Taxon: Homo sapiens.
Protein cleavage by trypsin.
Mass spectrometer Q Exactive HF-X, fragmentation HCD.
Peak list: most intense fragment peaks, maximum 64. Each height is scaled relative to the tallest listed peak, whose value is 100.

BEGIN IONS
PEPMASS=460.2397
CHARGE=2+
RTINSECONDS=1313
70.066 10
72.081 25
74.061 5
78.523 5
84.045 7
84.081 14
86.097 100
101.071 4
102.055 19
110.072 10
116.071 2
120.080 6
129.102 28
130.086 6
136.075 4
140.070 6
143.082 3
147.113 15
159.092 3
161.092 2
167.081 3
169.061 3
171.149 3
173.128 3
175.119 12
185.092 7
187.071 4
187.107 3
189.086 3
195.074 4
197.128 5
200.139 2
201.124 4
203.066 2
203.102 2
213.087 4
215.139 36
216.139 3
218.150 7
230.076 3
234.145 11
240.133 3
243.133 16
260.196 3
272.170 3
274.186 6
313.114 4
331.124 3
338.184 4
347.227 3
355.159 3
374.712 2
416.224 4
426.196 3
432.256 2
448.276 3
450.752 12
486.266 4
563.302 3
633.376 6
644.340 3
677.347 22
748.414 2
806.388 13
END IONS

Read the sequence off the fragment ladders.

For the precursor at m/z 460.2397 in charge state 2+, the neutral mass is 918.465 Da.

y series, C-terminal end first, starting from the mass of water plus a proton (19.018):
y1 147.113: +128.095 = K
y2 234.145: +87.032 = S
y3 347.227: +113.082 = L/I
y4 448.276: +101.049 = T
y5 563.302: +115.026 = D
y6 677.347: +114.045 = N
y7 806.388: +129.041 = E
What is left from the last y ion to MH+: 113.08 = L/I

Peptide match LENDTISK; calc. mass 918.466 Da. The mass differences alone cannot distinguish L from I.

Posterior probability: 99%
Fragment ions:
Imm-L/I	86.097
a2	215.139
y1-18	129.102
y6	677.347
Imm-E	102.055
b2	243.133
y1	147.113
Imm-K-17	84.081
y7	806.388
y2	234.145
Imm-E-18	84.045
y1-17	130.086
Imm-T	74.061
internal NDT-18	313.114
internal IS	201.124
y4	448.276
internal ND	230.076
internal IS-28	173.128
internal NDT	331.124
y5	563.302
y3	347.227